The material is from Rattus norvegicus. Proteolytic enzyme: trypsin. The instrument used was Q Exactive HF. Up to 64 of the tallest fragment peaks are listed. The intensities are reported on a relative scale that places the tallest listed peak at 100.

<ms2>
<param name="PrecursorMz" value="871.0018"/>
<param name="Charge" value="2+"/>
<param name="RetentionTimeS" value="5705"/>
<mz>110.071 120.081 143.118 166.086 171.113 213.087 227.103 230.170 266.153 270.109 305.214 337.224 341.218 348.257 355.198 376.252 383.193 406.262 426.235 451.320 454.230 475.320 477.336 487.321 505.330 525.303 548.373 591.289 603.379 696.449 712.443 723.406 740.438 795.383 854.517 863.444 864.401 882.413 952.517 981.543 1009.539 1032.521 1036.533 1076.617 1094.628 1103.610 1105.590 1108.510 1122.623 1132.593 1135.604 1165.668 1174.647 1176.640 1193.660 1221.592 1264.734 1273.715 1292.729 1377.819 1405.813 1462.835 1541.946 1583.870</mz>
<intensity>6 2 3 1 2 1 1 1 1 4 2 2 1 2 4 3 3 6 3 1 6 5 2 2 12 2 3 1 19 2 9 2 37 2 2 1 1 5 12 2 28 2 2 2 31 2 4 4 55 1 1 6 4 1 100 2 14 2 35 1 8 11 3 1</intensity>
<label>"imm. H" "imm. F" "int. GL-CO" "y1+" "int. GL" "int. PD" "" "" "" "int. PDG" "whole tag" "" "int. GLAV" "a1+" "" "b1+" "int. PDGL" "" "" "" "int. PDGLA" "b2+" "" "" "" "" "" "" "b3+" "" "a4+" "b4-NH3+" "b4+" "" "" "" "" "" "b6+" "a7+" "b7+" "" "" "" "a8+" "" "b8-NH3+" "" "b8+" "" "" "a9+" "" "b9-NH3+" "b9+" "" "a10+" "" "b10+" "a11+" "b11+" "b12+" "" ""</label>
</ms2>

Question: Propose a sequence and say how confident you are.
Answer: [TMTpro]-AVQHPDGLAVLGIF (confidence 99%)

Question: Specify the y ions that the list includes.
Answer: y1.